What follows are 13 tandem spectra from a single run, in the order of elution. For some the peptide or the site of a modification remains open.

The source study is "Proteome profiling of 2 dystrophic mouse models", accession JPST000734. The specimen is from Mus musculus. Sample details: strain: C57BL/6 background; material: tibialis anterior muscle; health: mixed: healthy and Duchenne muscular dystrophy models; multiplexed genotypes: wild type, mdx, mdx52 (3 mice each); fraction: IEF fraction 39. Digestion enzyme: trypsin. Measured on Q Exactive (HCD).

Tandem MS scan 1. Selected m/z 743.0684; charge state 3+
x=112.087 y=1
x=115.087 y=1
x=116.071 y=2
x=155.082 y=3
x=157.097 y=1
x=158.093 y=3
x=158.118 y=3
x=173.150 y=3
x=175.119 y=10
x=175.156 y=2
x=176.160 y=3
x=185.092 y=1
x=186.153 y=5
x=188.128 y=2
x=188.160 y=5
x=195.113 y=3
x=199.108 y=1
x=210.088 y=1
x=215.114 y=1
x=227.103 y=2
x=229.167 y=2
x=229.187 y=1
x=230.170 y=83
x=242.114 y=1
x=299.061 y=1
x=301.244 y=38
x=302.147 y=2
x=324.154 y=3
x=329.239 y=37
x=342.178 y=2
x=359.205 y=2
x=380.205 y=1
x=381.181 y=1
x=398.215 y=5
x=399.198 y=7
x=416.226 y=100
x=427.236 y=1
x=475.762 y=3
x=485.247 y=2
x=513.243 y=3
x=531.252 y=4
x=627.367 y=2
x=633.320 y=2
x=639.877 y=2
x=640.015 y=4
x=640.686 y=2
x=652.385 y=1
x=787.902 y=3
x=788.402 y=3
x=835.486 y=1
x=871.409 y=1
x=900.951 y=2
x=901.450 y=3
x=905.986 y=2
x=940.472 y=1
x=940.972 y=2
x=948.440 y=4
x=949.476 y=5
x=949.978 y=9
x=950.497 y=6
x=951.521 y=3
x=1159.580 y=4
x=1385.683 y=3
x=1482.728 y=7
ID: [TMT6plex]-VPPEGPK[TMT6plex]DTASSAN[Deamidated]GPSR as its M+1 isotope
Confidence in the match: fair, 70%
Marked peaks: 175.119 (y1), 359.205 (y3), 416.226 (y4), 531.252 (y5), 948.440 (y10), 787.902 (y14(2+)), 900.951 (y16(2+)), 949.476 (y17(2+)), 633.320 (y17(3+)), 329.239 (b1), 652.385 (b4), 639.877 (b8(2+)), 905.986 (b14(2+)), 158.093 (y1-NH3), 342.178 (y3-NH3), 398.215 (y4-H2O), 399.198 (y4-NH3), 513.243 (y5-H2O), 940.472 (y17-H2O(2+)), 940.972 (y17-NH3(2+)), 301.244 (a1), 155.082 (GP internal), 157.097 (PS-CO internal), 185.092 (PS internal), 195.113 (PP internal), 199.108 (PE-CO internal), 227.103 (PE internal), 242.114 (GPS internal), 324.154 (PPE internal), 627.367 (GPK[TMT6plex]D internal), 835.486 (PPEGPK[TMT6plex] internal), 112.087 (R-NH3 immonium), 230.170 (cleaved tag), 788.402 (y14(2+)+i), 901.450 (y16(2+)+i), 949.978 (y17(2+)+i)

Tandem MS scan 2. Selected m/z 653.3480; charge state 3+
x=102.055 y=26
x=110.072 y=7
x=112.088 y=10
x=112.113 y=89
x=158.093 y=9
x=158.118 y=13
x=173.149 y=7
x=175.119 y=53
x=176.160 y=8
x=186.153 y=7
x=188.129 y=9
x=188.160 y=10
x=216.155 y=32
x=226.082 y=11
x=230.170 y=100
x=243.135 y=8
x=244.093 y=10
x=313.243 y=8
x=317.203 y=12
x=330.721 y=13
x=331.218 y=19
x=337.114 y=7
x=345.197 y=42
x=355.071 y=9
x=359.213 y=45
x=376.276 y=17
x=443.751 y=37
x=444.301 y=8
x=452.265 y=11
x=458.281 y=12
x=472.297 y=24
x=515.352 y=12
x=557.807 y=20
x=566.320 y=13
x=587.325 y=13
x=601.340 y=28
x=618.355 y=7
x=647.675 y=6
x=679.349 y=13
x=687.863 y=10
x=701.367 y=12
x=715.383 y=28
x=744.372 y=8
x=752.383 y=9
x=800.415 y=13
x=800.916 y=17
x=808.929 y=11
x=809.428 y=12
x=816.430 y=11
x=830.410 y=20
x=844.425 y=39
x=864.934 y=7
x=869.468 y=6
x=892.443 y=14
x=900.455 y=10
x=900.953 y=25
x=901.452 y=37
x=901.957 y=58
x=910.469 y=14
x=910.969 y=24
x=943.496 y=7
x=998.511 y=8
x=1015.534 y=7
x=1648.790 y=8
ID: [TMT6plex]-ELENEVEN[Ammonia-loss]EQK[TMT6plex]R
Confidence in the match: fair, 65%
Close rivals: [TMT6plex]-ELENEVENEQ[Ammonia-loss]K[TMT6plex]R, speculative, 5%
Localization is not certain.
Marked peaks under the best match: 175.119 (y1), 330.721 (y3(2+)), 443.751 (y5(2+)), 1015.534 (y6), 557.807 (y7(2+)), 679.349 (y9(2+)), 800.415 (y11(2+)), 359.213 (b1), 472.297 (b2), 601.340 (b3), 715.383 (b4), 844.425 (b5), 943.496 (b6), 158.093 (y1-NH3), 515.352 (y2-NH3), 869.468 (y5-NH3), 998.511 (y6-NH3), 331.218 (a1), 444.301 (a2), 816.430 (a5), 647.675 (prec-NH3(3+)), 102.055 (E immonium), 112.088 (R-NH3 immonium), 230.170 (cleaved tag), 800.916 (y11(2+)+i)

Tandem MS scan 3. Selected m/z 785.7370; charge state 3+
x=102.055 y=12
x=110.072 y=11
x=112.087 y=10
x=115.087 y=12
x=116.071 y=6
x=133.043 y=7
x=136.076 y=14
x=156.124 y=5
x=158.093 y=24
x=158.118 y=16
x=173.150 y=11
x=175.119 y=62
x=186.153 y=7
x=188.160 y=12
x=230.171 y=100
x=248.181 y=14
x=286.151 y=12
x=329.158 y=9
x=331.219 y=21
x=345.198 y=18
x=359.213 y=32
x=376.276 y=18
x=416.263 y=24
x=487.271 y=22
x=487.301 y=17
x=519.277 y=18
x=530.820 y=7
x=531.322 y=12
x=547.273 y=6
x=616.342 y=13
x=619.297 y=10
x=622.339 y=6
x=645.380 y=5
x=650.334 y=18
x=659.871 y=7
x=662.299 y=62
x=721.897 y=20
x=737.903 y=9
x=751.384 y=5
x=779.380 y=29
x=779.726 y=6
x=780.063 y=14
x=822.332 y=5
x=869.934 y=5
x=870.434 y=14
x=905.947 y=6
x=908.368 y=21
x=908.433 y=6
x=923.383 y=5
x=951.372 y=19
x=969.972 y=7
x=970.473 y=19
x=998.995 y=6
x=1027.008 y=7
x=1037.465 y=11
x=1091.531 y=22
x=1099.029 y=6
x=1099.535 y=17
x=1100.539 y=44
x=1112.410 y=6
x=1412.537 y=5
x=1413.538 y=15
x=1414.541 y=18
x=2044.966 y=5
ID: [TMT6plex]-EQYEEEME[Methyl]AK[TMT6plex]AELQR
Confidence in the match: fair, 80%
Marked peaks: 175.119 (y1), 416.263 (y3), 616.342 (y5), 487.301 (y6(2+)), 659.871 (y9(2+)), 998.995 (y14(2+)), 359.213 (b1), 487.271 (b2), 650.334 (b3), 779.380 (b4), 1037.465 (b6), 870.434 (b10(2+)), 905.947 (b11(2+)), 970.473 (b12(2+)), 1027.008 (b13(2+)), 158.093 (y1-NH3), 286.151 (y2-NH3), 331.219 (a1), 622.339 (a3), 751.384 (a4), 779.726 (prec-H2O(3+)), 780.063 (prec-NH3(3+)), 102.055 (E immonium), 112.087 (R-NH3 immonium), 136.076 (Y immonium), 230.171 (cleaved tag)

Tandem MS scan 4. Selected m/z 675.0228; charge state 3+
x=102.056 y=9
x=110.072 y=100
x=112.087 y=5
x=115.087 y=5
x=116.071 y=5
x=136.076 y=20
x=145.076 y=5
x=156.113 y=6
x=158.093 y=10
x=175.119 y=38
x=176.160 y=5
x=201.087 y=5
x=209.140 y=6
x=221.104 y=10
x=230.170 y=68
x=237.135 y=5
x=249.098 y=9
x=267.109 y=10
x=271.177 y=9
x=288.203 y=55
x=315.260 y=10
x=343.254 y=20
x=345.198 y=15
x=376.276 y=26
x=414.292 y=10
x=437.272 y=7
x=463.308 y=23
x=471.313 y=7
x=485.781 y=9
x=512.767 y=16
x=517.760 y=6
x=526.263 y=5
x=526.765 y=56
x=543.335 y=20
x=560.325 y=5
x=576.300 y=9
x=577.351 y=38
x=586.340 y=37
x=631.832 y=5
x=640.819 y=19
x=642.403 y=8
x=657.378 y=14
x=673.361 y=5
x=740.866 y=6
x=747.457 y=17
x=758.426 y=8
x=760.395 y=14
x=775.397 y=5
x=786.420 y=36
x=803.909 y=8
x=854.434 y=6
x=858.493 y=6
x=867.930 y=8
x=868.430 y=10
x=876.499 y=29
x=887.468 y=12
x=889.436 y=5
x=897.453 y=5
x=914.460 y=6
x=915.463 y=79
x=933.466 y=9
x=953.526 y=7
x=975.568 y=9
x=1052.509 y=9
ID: [TMT6plex]-LAEVGRDYESAQGEIR as its M+1 isotope
Confidence in the match: firm, 99%
Mods: a TMT 6/10/11-plex tag on the N-terminus
Marked peaks: 175.119 (y1), 288.203 (y2), 673.361 (y6), 760.395 (y7), 889.436 (y8), 1052.509 (y9), 343.254 (b1), 414.292 (b2), 543.335 (b3), 642.403 (b4), 485.781 (b7(2+)), 631.832 (b9(2+)), 867.930 (b14(2+)), 158.093 (y1-NH3), 271.177 (y2-NH3), 953.526 (b7-NH3), 915.463 (b15-H2O(2+)), 315.260 (a1), 102.056 (E immonium), 112.087 (R-NH3 immonium), 136.076 (Y immonium), 230.170 (cleaved tag), 868.430 (b14(2+)+i)

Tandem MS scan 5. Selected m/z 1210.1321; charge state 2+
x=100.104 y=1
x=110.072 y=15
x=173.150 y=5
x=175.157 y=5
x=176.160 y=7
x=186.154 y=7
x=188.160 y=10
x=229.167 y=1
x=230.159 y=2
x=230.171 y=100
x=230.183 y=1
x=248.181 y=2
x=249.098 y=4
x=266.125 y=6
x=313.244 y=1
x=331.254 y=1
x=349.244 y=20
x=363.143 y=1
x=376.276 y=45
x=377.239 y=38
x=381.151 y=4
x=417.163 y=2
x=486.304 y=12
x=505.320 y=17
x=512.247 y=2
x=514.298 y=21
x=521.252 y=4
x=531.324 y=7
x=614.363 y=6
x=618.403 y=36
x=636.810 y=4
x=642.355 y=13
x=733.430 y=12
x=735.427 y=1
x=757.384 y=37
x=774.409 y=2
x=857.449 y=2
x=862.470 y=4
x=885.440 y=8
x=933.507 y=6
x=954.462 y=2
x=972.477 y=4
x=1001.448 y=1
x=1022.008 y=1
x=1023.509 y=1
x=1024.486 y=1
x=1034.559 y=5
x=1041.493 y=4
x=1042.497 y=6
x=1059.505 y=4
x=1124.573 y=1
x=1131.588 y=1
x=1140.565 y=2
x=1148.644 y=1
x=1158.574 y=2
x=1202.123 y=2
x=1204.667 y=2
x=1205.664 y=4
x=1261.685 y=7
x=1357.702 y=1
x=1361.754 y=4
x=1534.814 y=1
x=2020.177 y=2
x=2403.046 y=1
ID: [TMT6plex]-FHQDQSSVGGLTAEDIEK[TMT6plex]
Confidence in the match: firm, 99%
Mods: a TMT 6/10/11-plex tag on the N-terminus and a TMT 6/10/11-plex tag on K18
Precursor error: +2.6 ppm
Marked peaks: 376.276 (y1), 505.320 (y2), 618.403 (y3), 733.430 (y4), 862.470 (y5), 933.507 (y6), 1034.559 (y7), 1204.667 (y9), 1261.685 (y10), 1534.814 (y13), 1022.008 (y17(2+)), 377.239 (b1), 514.298 (b2), 642.355 (b3), 757.384 (b4), 885.440 (b5), 972.477 (b6), 1059.505 (b7), 1158.574 (b8), 636.810 (b10(2+)), 954.462 (b6-H2O), 1041.493 (b7-H2O), 1140.565 (b8-H2O), 349.244 (a1), 486.304 (a2), 614.363 (a3), 857.449 (a5), 266.125 (HQ internal), 381.151 (HQD internal), 417.163 (TAED internal), 110.072 (H immonium), 230.171 (cleaved tag)

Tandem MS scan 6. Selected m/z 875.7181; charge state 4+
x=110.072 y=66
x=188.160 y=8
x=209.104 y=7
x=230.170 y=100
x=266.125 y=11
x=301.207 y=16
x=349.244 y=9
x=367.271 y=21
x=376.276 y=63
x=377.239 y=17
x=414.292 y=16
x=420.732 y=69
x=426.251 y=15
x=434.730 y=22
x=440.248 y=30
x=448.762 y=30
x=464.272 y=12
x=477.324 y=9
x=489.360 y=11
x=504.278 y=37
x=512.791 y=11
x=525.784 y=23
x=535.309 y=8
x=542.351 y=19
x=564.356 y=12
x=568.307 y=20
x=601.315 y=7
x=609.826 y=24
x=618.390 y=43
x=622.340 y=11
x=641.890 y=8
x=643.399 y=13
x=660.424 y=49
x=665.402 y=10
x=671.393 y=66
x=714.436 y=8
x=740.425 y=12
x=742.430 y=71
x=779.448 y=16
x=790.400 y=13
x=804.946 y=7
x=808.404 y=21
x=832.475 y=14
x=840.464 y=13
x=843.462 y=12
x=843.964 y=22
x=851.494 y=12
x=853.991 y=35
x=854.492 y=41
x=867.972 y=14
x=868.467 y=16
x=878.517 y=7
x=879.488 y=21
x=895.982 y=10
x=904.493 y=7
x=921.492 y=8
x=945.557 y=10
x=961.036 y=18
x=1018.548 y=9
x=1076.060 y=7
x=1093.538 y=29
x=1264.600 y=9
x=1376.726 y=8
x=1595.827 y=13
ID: [TMT6plex]-ALQEAHQQTLDDLQAEEDK[TMT6plex]VNTSTK[TMT6plex]
Confidence in the match: fair, 75%
Marked peaks: 376.276 (y1), 477.324 (y2), 564.356 (y3), 665.402 (y4), 779.448 (y5), 878.517 (y6), 618.390 (y7(2+)), 740.425 (y9(2+)), 804.946 (y10(2+)), 840.464 (y11(2+)), 904.493 (y12(2+)), 961.036 (y13(2+)), 1018.548 (y14(2+)), 1076.060 (y15(2+)), 301.207 (b1), 414.292 (b2), 542.351 (b3), 671.393 (b4), 742.430 (b5), 879.488 (b6), 440.248 (b6(2+)), 504.278 (b7(2+)), 568.307 (b8(2+)), 790.400 (b12(2+)), 895.982 (y12-NH3(2+)), 609.826 (b9-H2O(2+)), 643.399 (a4), 714.436 (a5), 851.494 (a6), 209.104 (AH internal), 266.125 (HQ internal), 110.072 (H immonium), 230.170 (cleaved tag)

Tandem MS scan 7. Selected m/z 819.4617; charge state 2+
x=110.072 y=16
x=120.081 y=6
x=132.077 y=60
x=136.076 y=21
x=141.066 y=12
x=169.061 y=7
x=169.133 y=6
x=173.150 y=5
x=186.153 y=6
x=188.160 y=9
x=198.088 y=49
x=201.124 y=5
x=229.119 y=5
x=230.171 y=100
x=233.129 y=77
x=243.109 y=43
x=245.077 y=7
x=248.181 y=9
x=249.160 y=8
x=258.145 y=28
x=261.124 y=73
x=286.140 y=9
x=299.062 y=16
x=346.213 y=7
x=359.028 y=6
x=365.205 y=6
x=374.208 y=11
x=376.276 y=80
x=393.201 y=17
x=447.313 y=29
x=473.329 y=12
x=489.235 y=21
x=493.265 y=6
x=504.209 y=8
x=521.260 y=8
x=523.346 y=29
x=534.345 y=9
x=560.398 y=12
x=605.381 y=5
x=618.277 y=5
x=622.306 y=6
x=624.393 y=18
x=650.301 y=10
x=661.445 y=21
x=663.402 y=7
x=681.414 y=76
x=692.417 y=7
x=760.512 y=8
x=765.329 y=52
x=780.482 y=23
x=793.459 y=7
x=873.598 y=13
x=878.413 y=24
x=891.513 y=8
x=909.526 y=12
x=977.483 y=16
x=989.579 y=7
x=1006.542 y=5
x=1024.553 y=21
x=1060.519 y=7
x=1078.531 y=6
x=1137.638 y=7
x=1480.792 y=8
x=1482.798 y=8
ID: [TMT6plex]-M[Dioxidation]QEDLVTLAK[TMT6plex]
Confidence in the match: good, 90%
Mods: a TMT 6/10/11-plex tag on the N-terminus, dioxidation on M1 and a TMT 6/10/11-plex tag on K10
Precursor error: -1.4 ppm
Marked peaks: 376.276 (y1), 447.313 (y2), 560.398 (y3), 661.445 (y4), 760.512 (y5), 873.598 (y6), 393.201 (b1), 521.260 (b2), 650.301 (b3), 765.329 (b4), 878.413 (b5), 977.483 (b6), 1078.531 (b7), 1060.519 (b7-H2O), 365.205 (a1), 493.265 (a2), 622.306 (a3), 230.171 (cleaved tag)

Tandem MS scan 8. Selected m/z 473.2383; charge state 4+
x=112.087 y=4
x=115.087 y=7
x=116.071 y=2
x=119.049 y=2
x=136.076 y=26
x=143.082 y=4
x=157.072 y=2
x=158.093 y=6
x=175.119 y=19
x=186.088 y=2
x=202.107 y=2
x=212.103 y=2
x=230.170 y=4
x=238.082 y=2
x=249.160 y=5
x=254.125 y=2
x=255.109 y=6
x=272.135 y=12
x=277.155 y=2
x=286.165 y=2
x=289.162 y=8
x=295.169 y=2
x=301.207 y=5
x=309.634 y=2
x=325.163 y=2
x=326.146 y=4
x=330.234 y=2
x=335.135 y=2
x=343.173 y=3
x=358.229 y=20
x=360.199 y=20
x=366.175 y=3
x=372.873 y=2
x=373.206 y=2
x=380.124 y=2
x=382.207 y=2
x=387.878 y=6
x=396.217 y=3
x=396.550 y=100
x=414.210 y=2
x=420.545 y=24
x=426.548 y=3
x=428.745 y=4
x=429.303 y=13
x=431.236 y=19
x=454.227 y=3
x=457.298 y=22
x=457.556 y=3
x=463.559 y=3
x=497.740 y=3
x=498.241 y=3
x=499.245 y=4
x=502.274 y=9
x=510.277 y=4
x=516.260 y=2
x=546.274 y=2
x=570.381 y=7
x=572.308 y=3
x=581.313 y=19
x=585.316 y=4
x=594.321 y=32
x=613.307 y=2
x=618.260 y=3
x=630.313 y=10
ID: [TMT6plex]-AGVIYIYPDEAAANR plus a calcium ion in place of two protons (+37.947 Da), site not determined
Confidence in the match: good, 90%
Marked peaks: 175.119 (y1), 289.162 (y2), 360.199 (y3), 431.236 (y4), 502.274 (y5), 335.135 (y6(2+)), 301.207 (b1), 358.229 (b2), 457.298 (b3), 570.381 (b4), 158.093 (y1-NH3), 272.135 (y2-NH3), 343.173 (y3-NH3), 414.210 (y4-NH3), 330.234 (a2), 429.303 (a3), 112.087 (R-NH3 immonium), 136.076 (Y immonium), 230.170 (cleaved tag)

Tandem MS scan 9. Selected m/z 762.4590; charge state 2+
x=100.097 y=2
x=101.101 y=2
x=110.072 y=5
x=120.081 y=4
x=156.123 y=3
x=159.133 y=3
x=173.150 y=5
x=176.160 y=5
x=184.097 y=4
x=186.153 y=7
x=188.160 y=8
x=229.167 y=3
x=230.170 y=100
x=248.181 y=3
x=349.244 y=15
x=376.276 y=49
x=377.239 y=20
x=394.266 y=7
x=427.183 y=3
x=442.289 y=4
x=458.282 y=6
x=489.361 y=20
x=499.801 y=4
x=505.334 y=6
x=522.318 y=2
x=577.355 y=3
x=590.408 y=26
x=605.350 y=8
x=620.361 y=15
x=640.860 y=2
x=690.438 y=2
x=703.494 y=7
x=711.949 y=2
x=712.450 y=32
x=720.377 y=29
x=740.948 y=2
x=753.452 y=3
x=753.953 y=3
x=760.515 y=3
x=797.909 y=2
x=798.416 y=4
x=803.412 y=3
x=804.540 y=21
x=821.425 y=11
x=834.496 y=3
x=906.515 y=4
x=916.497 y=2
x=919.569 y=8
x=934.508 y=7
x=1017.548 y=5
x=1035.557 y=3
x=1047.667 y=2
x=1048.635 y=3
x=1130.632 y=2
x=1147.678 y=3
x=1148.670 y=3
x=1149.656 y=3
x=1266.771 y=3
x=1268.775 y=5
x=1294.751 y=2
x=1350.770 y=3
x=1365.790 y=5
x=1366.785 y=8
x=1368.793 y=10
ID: [TMT6plex]-FK[Succinyl]DTITLK[TMT6plex]
Confidence in the match: good, 90%
Mods: a TMT 6/10/11-plex tag on the N-terminus, succinylation on K2 and a TMT 6/10/11-plex tag on K8
Precursor error: +1.4 ppm
Marked peaks: 376.276 (y1), 489.361 (y2), 590.408 (y3), 703.494 (y4), 804.540 (y5), 919.569 (y6), 1147.678 (y7), 377.239 (b1), 605.350 (b2), 720.377 (b3), 821.425 (b4), 934.508 (b5), 1035.557 (b6), 803.412 (b4-H2O), 916.497 (b5-H2O), 1017.548 (b6-H2O), 1130.632 (b7-H2O), 349.244 (a1), 577.355 (a2), 906.515 (a5), 753.452 (prec-H2O(2+)), 753.953 (prec-NH3(2+)), 120.081 (F immonium), 230.170 (cleaved tag)

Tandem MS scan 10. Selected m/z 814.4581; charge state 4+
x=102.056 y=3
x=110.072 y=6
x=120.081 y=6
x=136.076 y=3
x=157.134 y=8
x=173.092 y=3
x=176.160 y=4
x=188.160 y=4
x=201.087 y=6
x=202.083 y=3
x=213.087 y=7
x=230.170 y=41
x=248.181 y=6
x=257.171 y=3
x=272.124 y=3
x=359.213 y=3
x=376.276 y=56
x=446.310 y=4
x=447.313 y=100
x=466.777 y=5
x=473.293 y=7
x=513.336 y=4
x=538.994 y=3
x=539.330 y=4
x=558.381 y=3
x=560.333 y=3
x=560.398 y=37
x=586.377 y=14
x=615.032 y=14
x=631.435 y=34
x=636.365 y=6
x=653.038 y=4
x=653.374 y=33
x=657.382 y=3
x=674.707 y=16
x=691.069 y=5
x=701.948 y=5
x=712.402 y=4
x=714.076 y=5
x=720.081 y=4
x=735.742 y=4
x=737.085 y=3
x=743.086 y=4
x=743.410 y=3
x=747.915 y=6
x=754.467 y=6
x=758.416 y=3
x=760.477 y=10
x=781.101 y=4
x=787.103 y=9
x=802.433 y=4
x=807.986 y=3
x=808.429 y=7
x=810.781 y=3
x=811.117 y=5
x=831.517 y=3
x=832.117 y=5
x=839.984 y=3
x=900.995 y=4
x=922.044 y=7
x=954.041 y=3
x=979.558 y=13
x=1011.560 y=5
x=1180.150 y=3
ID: [TMT6plex]-EK[TMT6plex]SELK[TMT6plex]M[Oxidation]EIDDLSSNAEAIAK[TMT6plex] as its M+1 isotope
Confidence in the match: firm, 98%
Mods: a TMT 6/10/11-plex tag on the N-terminus, a TMT 6/10/11-plex tag on K2, a TMT 6/10/11-plex tag on K6, oxidation on M7 and a TMT 6/10/11-plex tag on K21
Marked peaks: 376.276 (y1), 447.313 (y2), 560.398 (y3), 631.435 (y4), 760.477 (y5), 831.517 (y6), 359.213 (b1), 466.777 (b4(2+)), 701.948 (b6(2+)), 839.984 (b8(2+)), 954.041 (b10(2+)), 636.365 (b10(3+)), 1011.560 (b11(2+)), 674.707 (b11(3+)), 712.402 (b12(3+)), 832.117 (b16(3+)), 173.092 (AE-CO internal), 201.087 (AE internal), 202.083 (SN internal), 272.124 (AEA internal), 102.056 (E immonium), 230.170 (cleaved tag)

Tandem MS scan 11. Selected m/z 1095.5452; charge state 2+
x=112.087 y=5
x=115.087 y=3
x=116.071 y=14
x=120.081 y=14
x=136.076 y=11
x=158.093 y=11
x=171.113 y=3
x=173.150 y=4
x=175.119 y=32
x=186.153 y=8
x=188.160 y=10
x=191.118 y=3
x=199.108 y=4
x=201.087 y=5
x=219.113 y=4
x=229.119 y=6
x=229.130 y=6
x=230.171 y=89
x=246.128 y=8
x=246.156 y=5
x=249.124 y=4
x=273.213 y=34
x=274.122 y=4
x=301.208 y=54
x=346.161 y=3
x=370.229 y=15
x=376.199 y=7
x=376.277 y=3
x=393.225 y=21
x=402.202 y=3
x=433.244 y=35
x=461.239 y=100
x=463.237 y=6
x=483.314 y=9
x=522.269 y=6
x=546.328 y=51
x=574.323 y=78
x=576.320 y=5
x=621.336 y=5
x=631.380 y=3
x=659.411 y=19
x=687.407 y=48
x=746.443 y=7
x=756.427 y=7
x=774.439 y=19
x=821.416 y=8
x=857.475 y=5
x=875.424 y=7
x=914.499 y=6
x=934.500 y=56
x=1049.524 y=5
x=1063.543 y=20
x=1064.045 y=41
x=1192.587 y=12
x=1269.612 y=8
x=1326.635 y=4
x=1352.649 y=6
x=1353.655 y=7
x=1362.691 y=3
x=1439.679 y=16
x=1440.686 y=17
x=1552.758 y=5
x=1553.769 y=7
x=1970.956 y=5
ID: [TMT6plex]-AC[Carbamidomethyl]LISM[Oxidation]GYDLGE[Methyl]VEFAR
Confidence in the match: good, 85%
Mods: a TMT 6/10/11-plex tag on the N-terminus, carbamidomethylation on C2, oxidation on M6 and methylation on E12
Precursor error: +2.7 ppm
Marked peaks: 175.119 (y1), 246.156 (y2), 393.225 (y3), 522.269 (y4), 621.336 (y5), 821.416 (y7), 934.500 (y8), 1049.524 (y9), 1269.612 (y11), 301.208 (b1), 461.239 (b2), 574.323 (b3), 687.407 (b4), 774.439 (b5), 158.093 (y1-NH3), 229.130 (y2-NH3), 376.199 (y3-NH3), 1352.649 (y12-CH4SO), 1439.679 (y13-CH4SO), 1552.758 (y14-CH4SO), 756.427 (b5-H2O), 857.475 (b6-CH4SO), 914.499 (b7-CH4SO), 1192.587 (b9-CH4SO), 1362.691 (b11-CH4SO), 273.213 (a1), 433.244 (a2), 546.328 (a3), 659.411 (a4), 746.443 (a5), 1063.543 (prec-CH4SO(2+)), 171.113 (LG internal), 191.118 (FA-CO internal), 201.087 (GE[Methyl] internal), 219.113 (FA internal), 229.119 (DL internal), 246.128 (C[Carbamidomethyl]L-CO internal), 274.122 (C[Carbamidomethyl]L internal), 112.087 (R-NH3 immonium), 120.081 (F immonium), 136.076 (Y immonium), 230.171 (cleaved tag), 1064.045 (prec-CH4SO(2+)+i), 1353.655 (y12-CH4SO+i), 1440.686 (y13-CH4SO+i), 1553.769 (y14-CH4SO+i)

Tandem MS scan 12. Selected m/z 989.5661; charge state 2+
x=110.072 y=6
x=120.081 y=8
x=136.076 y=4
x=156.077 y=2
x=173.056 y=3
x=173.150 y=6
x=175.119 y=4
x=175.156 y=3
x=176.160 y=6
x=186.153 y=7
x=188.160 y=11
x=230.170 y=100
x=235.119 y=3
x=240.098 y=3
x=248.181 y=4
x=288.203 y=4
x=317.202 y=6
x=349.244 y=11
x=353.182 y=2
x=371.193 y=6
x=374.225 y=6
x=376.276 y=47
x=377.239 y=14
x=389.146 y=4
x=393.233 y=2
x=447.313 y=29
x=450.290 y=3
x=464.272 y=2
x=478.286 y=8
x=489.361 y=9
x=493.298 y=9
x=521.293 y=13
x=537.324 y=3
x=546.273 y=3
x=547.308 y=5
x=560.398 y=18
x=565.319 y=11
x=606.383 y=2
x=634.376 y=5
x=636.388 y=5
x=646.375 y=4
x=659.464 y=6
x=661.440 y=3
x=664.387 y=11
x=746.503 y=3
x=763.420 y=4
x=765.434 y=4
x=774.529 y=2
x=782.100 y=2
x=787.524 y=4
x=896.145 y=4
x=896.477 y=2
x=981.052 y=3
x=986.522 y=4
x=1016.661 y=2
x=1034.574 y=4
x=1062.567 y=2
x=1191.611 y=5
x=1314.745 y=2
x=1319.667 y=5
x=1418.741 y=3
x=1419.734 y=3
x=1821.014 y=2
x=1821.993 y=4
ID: [TMT6plex]-FTSVTD[Dehydrated]SLEQVLAK[TMT6plex]
Confidence in the match: tentative, 60%
Close rivals: [TMT6plex]-FTSVTDS[Dehydrated]LEQVLAK[TMT6plex], speculative, 20%; [TMT6plex]-FTSVTDSLE[Dehydrated]QVLAK[TMT6plex], speculative, 5%
Localization is not certain.
Marked peaks under the best match: 376.276 (y1), 447.313 (y2), 560.398 (y3), 659.464 (y4), 787.524 (y5), 1314.745 (y10), 377.239 (b1), 478.286 (b2), 565.319 (b3), 664.387 (b4), 765.434 (b5), 1062.567 (b8), 1191.611 (b9), 1319.667 (b10), 1418.741 (b11), 547.308 (b3-H2O), 646.375 (b4-H2O), 349.244 (a1), 450.290 (a2), 537.324 (a3), 636.388 (a4), 1034.574 (a8), 981.052 (prec-NH3(2+)), 353.182 (LEQ-H2O internal), 371.193 (LEQ internal), 120.081 (F immonium), 230.170 (cleaved tag), 1419.734 (b11+i)

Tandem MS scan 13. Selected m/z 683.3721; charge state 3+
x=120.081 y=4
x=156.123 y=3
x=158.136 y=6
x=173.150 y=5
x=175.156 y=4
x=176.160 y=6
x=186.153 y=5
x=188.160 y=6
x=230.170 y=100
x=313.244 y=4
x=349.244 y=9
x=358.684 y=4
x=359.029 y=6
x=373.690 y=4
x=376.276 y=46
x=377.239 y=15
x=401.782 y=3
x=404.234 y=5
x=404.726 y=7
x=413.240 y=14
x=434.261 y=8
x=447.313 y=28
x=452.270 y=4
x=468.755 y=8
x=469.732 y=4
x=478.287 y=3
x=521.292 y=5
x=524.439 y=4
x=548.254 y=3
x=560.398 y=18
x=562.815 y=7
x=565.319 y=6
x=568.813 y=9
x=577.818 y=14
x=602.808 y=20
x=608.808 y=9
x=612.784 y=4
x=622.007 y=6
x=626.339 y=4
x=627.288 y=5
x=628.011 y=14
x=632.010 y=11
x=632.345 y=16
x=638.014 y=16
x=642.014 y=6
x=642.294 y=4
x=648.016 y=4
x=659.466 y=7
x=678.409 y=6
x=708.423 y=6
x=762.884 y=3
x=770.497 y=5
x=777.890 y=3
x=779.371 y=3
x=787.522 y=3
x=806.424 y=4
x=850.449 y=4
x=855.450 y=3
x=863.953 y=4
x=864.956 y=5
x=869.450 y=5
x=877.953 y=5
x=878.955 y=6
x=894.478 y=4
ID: [TMT6plex]-FTSITDSLEQVLAK[TMT6plex] with a calcium ion in place of two protons (+37.947 Da); the site is not settled
Confidence in the match: good, 90%
Marked peaks: 376.276 (y1), 447.313 (y2), 560.398 (y3), 659.466 (y4), 787.522 (y5), 577.818 (y8(2+)), 377.239 (b1), 478.287 (b2), 565.319 (b3), 678.409 (b4), 894.478 (b6), 770.497 (y5-NH3), 468.755 (y6-H2O(2+)), 568.813 (y8-H2O(2+)), 349.244 (a1), 120.081 (F immonium), 230.170 (cleaved tag)